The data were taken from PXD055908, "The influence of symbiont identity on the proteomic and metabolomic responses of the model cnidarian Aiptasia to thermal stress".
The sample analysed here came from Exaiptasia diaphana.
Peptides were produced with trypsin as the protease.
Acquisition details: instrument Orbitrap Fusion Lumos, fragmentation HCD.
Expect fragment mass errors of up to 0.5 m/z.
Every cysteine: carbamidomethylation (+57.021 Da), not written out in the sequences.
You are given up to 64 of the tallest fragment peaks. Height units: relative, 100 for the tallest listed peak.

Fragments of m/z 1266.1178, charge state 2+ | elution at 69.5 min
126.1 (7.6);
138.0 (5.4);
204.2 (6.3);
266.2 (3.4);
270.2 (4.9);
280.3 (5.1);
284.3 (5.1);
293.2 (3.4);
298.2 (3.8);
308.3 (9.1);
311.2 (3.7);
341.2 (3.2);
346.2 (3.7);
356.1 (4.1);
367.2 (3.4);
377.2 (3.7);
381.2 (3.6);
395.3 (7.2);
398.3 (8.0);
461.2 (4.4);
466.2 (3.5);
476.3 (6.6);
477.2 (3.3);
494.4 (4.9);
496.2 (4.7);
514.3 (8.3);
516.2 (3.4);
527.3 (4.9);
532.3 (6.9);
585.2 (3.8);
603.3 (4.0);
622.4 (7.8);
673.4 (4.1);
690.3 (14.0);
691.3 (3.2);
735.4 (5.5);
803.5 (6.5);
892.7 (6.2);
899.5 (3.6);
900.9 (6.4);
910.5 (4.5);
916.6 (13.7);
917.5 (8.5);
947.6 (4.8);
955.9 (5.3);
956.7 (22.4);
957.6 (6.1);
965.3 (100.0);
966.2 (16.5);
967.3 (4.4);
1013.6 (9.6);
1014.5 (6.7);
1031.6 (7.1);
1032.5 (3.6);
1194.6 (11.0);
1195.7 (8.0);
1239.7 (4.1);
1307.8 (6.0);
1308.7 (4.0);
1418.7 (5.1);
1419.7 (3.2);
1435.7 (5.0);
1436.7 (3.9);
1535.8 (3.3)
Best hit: ASEEDAPPLSVQLYDLLYENHK - 99%
Molecular formula: C113H171N27O39 | Calculated mass: 2530.2227 Da | Error: -0.7 ppm | Explained intensity: 58% | Source protein: Aminotransferase class V domain-containing protein (A0A913Y9N0) | Location: 415-436 | Taxon: Exaiptasia diaphana | Neutral mass: 2530.221 Da | Order not fixed by the main ion series: A1-D5, P7-L9, S10-V11, H21-K22
Matched peaks:
126.1 (7.6) ?;
138.0 (5.4) ?;
204.2 (6.3) ?;
266.2 (3.4) y2-H2O;
270.2 (4.9) b3-H2O;
280.3 (5.1) ?;
284.3 (5.1) y2;
293.2 (3.4) ?;
298.2 (3.8) ?;
308.3 (9.1) ?;
311.2 (3.7) ?;
341.2 (3.2) ?;
346.2 (3.7) ?;
356.1 (4.1) ?;
367.2 (3.4) ?;
377.2 (3.7) ?;
381.2 (3.6) y3-NH3;
395.3 (7.2) ?;
398.3 (8.0) y3;
461.2 (4.4) ?;
466.2 (3.5) ?;
476.3 (6.6) ?;
477.2 (3.3) ?;
494.4 (4.9) ?;
496.2 (4.7) ?;
514.3 (8.3) b5-H2O;
516.2 (3.4) ?;
527.3 (4.9) y4;
532.3 (6.9) b5;
585.2 (3.8) b6-H2O;
603.3 (4.0) b6;
622.4 (7.8) ?;
673.4 (4.1) y5-NH3;
690.3 (14.0) y5;
691.3 (3.2) y5 M+1;
735.4 (5.5) ?;
803.5 (6.5) y6;
892.7 (6.2) ?;
899.5 (3.6) y7-NH3;
900.9 (6.4) ?;
910.5 (4.5) b9;
916.6 (13.7) y7;
917.5 (8.5) y7 M+1;
947.6 (4.8) ?;
955.9 (5.3) ?;
956.7 (22.4) ?;
957.6 (6.1) ?;
965.3 (100.0) y16++;
966.2 (16.5) ?;
967.3 (4.4) ?;
1013.6 (9.6) y8-H2O;
1014.5 (6.7) ?;
1031.6 (7.1) y8;
1032.5 (3.6) y8 M+1;
1194.6 (11.0) y9;
1195.7 (8.0) y9 M+1;
1239.7 (4.1) ?;
1307.8 (6.0) y10;
1308.7 (4.0) y10 M+1;
1418.7 (5.1) y11-NH3;
1419.7 (3.2) y11-NH3 M+1;
1435.7 (5.0) y11;
1436.7 (3.9) y11 M+1;
1535.8 (3.3) ?